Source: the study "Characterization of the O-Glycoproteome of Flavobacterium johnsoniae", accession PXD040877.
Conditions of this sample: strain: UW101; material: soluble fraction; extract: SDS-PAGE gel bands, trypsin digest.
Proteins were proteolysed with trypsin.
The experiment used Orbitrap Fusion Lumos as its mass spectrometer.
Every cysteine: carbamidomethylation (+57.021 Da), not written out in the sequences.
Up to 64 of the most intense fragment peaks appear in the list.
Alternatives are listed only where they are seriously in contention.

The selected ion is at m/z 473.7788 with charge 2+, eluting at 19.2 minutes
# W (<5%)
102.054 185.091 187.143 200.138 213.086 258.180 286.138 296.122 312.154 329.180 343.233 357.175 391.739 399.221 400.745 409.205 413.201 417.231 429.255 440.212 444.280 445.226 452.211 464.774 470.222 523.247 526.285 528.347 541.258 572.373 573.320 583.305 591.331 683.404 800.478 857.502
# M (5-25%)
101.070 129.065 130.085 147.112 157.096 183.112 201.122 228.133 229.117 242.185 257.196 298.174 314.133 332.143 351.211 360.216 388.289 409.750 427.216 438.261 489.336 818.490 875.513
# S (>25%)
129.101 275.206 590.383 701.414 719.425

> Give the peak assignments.
101.07 -> a2, 102.05 -> immonium E, 129.07 -> b2, 129.10 -> y1-H2O, 130.09 -> y1-NH3, 147.11 -> y1, 157.10 -> internal-GV, 200.14 -> a3, 201.12 -> internal-VE-CO, 228.13 -> b3, 229.12 -> internal-VE, 242.19 -> internal-IK, 257.20 -> y2-H2O, 258.18 -> y2-NH3, 275.21 -> y2, 286.14 -> internal-GVE, 314.13 -> internal-ETT-H2O, 329.18 -> a4, 332.14 -> internal-ETT, 343.23 -> internal-TIK, 351.21 -> y6-H2O++, 357.18 -> b4, 360.22 -> y6++, 388.29 -> y3, 400.75 -> y7-H2O++, 409.75 -> y7++, 429.26 -> y8-H2O++, 438.26 -> y8++, 440.21 -> b5-H2O, 444.28 -> internal-TTIK, 445.23 -> internal-ETTI, 464.77 -> parent-H2O++, 489.34 -> y4, 541.26 -> b6-H2O, 572.37 -> y5-H2O, 590.38 -> y5, 701.41 -> y6-H2O, 719.43 -> y6, 800.48 -> y7-H2O, 818.49 -> y7, 857.50 -> y8-H2O, 875.51 -> y8

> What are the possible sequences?
1. AGVETTIKK | high

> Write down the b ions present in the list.
b2, b3 and b4.